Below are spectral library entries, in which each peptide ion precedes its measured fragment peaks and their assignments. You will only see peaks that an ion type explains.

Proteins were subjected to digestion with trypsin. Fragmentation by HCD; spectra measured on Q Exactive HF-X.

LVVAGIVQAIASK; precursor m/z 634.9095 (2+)
[129.104, 9] = y1-H2O|[130.088, 7] = y1-NH3|
[143.120, 12] = internal-VA-CO|[147.115, 16] = y1|
[171.115, 13] = internal-VA|[185.167, 83] = a2|
[213.162, 100] = b2|[228.137, 11] = internal-VQ|
[234.148, 8] = y2|[242.153, 15] = internal-AGI|
[305.186, 15] = y3|[312.232, 28] = b3|
[341.223, 17] = internal-IVQ|[418.271, 9] = y4|
[440.292, 8] = b5|[489.310, 10] = y5|
[617.374, 21] = y6|[716.439, 37] = y7|
[829.525, 9] = y8|[886.546, 54] = y9|
[957.584, 50] = y10|[1056.654, 43] = y11
Confidence: confident

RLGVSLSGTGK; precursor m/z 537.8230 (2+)
[129.104, 100] = y1-H2O|[130.088, 41] = y1-NH3|
[147.115, 67] = y1|[186.126, 32] = y2-H2O|
[187.110, 11] = y2-NH3|[201.126, 16] = internal-SL|
[204.137, 97] = y2|[305.186, 28] = y3|
[362.208, 25] = y4|[426.285, 10] = b4|
[436.260, 12] = b9^2|[449.242, 25] = y5|
[513.321, 16] = b5|[528.819, 93] = parent-H2O^2|
[598.411, 18] = a6|[626.409, 31] = b6|
[713.439, 27] = b7|[770.462, 39] = b8|
[843.515, 30] = a9|[853.493, 10] = b9-H2O|
[871.510, 49] = b9|[900.537, 11] = a10|
[928.532, 47] = b10
Confidence: confident

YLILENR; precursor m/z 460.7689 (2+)
[136.077, 100] = immonium Y|[175.121, 25] = y1|
[249.163, 78] = a2|[277.158, 31] = b2|
[289.166, 18] = y2|[418.206, 17] = y3|
[531.295, 48] = y4|[644.381, 88] = y5|
[757.464, 15] = y6
Confidence: confident